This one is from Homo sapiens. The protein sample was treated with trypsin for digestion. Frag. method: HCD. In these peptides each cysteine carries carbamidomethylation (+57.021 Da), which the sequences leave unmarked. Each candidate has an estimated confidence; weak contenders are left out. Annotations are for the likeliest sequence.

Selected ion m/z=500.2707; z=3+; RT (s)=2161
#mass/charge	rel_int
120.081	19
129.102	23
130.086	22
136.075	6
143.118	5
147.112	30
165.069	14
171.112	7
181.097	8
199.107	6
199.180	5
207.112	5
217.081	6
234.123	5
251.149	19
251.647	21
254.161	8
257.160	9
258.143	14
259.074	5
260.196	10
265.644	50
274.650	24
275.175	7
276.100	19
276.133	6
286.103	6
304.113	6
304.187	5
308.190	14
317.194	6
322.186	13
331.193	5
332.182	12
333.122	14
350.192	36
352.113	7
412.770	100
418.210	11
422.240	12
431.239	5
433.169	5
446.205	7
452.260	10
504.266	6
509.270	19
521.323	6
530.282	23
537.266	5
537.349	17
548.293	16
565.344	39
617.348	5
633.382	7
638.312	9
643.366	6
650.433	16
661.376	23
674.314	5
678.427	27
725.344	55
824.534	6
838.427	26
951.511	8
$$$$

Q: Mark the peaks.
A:
| m/z | ion |
|---|---|
| 147.112 | y1 |
| 275.175 | y2 |
| 422.240 | y3 |
| 509.270 | y4 |
| 638.312 | y5 |
| 725.344 | y6 |
| 838.427 | y7 |
| 951.511 | y8 |
| 548.293 | b5 |
| 274.650 | b5++ |
| 661.376 | b6 |
| 331.193 | b6++ |
| 431.239 | b8++ |
| 129.102 | y1-H2O |
| 130.086 | y1-NH3 |
| 257.160 | y2-H2O |
| 258.143 | y2-NH3 |
| 530.282 | b5-H2O |
| 265.644 | b5-H2O++ |
| 643.366 | b6-H2O |
| 322.186 | a3 |
| 171.112 | int PT-CO |
| 181.097 | int PT-H2O |
| 199.107 | int PT |
| 217.081 | int SE |
| 251.149 | int IH |
| 276.133 | int FQ |
| 286.103 | int SES-H2O |
| 304.113 | int SES |
| 120.081 | imm(F) |

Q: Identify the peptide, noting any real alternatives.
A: (+42.01)-GIHPTIISESFQK (very likely, 90%)